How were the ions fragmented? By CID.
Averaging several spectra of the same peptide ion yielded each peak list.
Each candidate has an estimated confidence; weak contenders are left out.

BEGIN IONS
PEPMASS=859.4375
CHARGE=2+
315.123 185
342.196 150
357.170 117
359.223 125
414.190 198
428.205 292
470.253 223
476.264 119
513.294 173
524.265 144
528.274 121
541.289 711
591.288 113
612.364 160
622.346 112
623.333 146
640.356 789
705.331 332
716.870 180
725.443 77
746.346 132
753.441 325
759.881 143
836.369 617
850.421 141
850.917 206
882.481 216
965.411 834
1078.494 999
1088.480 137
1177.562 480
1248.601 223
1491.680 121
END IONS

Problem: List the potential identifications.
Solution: ILDQAVLEMNDDLTK
Confidence: 99%

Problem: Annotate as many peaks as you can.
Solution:
1078.494,y9
965.411,y8
640.356,b6
541.289,b5
836.369,y7
1177.562,y10
705.331,y6
753.441,b7
428.205,int. LDQA
470.253,b4
1248.601,y11
882.481,b8
850.917,p-17^2
414.190,int. DQAV
315.123,int. DQA
513.294,a5
612.364,a6
342.196,b3
623.333,b6-17
524.265,b5-17
850.421,p-18^2
746.346,y13^2
1491.680,y13
476.264,y4
357.170,int. LDQ
591.288,y5
622.346,b6-18
725.443,a7

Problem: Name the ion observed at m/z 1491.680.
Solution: m/z: 1491.680 | Ion: y13 | Description: the last 13 residues (DQAVLEMNDDLTK), charge 1+